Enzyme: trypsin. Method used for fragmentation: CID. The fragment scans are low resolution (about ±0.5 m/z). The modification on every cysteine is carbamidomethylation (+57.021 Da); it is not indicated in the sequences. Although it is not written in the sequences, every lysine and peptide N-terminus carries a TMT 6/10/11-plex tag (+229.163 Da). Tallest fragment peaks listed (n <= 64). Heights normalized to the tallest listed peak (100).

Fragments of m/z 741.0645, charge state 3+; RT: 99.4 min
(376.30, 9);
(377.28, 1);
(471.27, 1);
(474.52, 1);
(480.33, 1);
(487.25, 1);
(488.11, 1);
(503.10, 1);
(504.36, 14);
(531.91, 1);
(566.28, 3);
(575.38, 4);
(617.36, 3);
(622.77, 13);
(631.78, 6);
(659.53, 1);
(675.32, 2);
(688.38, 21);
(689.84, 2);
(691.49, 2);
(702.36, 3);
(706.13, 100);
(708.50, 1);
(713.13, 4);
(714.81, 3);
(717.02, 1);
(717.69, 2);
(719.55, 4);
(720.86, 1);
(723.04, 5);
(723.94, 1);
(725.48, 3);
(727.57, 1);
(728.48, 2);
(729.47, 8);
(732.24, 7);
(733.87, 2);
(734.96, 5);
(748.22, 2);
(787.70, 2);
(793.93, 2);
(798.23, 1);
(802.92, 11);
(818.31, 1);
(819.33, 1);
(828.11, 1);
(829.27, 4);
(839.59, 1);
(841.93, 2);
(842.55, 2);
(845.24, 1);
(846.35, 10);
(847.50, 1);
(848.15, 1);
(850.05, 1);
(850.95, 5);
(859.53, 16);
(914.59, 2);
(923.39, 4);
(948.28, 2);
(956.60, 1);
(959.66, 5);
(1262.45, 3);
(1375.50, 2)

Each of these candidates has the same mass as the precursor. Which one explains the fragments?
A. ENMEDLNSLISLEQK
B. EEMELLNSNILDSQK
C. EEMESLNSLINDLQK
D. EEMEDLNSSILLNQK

C, peptide EEMESLNSLINDLQK. Matched ions (b and y): 3 for A, 6 for B, 12 for C and 5 for D.

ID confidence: 99%
What each peak is:
y1	376.30
y1 isotope	377.28
y2	504.36
b8-H2O++	566.28
b8++	575.38
y3	617.36
b9-H2O++	622.77
b9++	631.78
b10++	688.38
y4	732.24
b4	748.22
b12++	802.92
y5	846.35
y5 isotope	847.50
b13++	859.53
b14-H2O++	914.59
y6	959.66
b9	1262.45
b10	1375.50